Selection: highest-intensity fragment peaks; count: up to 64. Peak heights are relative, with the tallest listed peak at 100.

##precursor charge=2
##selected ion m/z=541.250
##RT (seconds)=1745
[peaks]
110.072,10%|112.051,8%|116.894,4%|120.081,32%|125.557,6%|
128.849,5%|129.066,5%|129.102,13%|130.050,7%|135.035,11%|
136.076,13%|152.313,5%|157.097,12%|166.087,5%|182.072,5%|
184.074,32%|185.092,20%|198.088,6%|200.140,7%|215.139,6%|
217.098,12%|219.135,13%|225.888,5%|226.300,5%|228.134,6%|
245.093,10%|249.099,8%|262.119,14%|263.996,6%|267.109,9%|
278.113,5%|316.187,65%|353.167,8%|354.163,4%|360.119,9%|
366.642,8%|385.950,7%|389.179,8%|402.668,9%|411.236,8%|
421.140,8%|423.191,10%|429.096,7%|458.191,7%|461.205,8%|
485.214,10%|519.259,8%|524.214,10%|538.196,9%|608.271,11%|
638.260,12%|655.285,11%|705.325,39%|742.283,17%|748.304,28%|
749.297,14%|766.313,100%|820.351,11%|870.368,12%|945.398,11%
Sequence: EHQENQPSL
Assignment confidence: very high
PTMs: none; Formula: C44H68N14O18; Monoisotopic mass: 1080.4836 Da; Bond coverage: 5 of 8; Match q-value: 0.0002; Protein: [Pyruvate dehydrogenase (acetyl-transferring)] kinase isozyme 4, mitochondrial (PDK4, Q16654); Residues: 265-273; Organism: Homo sapiens; Precursor neutral mass: 1080.485 Da
Interpreted peaks: {"imm. H": 110.072, "y2": 219.135, "b2-H2O": 249.099, "b2": 267.109, "y3": 316.187, "b4": 524.214, "b5": 638.260, "b6-H2O": 748.304, "b6": 766.313}

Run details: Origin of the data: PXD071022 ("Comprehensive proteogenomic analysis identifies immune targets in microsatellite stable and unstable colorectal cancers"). This one is from Homo sapiens. The sample: material: primary tumor tissue (colon); clinical group: colorectal adenocarcinoma; extract: HLA class I peptides (W6/32 immunoprecipitation). Was there a digestion step? No, the peptides were measured without protease treatment. Spectra from Orbitrap Ascend.